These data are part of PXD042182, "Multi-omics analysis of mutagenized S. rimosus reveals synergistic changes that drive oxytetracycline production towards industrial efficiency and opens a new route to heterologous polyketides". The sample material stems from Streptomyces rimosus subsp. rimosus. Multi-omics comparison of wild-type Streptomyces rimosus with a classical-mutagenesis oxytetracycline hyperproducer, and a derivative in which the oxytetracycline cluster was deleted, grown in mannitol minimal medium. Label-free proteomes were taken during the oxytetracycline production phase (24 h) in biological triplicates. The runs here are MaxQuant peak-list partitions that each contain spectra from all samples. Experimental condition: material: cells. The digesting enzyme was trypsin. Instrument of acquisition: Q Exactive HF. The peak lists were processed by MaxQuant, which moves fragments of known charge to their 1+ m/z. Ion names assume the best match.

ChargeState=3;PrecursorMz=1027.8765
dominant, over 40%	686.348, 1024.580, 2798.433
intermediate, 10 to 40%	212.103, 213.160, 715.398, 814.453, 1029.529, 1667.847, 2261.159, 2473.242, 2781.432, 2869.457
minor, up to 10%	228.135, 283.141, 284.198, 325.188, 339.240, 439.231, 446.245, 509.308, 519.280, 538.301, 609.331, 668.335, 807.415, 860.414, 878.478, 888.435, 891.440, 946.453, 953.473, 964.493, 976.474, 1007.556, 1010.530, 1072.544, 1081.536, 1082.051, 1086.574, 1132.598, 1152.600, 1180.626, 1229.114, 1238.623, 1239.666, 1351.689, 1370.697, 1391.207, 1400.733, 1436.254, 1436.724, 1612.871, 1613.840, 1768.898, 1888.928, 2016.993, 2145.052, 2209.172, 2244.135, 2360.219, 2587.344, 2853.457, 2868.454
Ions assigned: {"686.35": "y6", "814.45": "y7", "1024.58": "y9", "1239.67": "y11", "1370.70": "y12", "1667.85": "y15", "1768.90": "y16", "953.47": "y17(2+)", "1081.54": "y19(2+)", "2261.16": "y20", "2360.22": "y21", "1180.63": "y21(2+)", "2587.34": "y23", "2798.43": "y25", "2869.46": "y26", "213.16": "b2", "284.20": "b3", "1029.53": "b19(2+)", "668.34": "y6-H2O", "1007.56": "y9-NH3", "1888.93": "y17-NH3", "2016.99": "y18-NH3", "2145.05": "y19-NH3", "1072.54": "y19-H2O(2+)", "2244.14": "y20-NH3", "1229.11": "y22-NH3(2+)", "2781.43": "y25-NH3", "1391.21": "y25-NH3(2+)", "212.10": "int(PN)", "228.14": "int(NL)", "283.14": "int(APN)", "325.19": "int(PNL)", "339.24": "int(PLK)", "439.23": "int(PNLN)", "538.30": "int(PNLNV)"}
Candidates:
1. LVAPNLNVVQQHTPEAMSQPLKPENAQK - firm, 99%
Mods: none; Molecular formula: C134H221N39O42S; Theoretical neutral mass: 3080.6077 Da; Share of listed intensity explained: 76%; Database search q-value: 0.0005; Stretches of unproven order: L1-V2, P4-N5, L6-N7, P14-A16, S18-Q19, P20-L21, P23-K28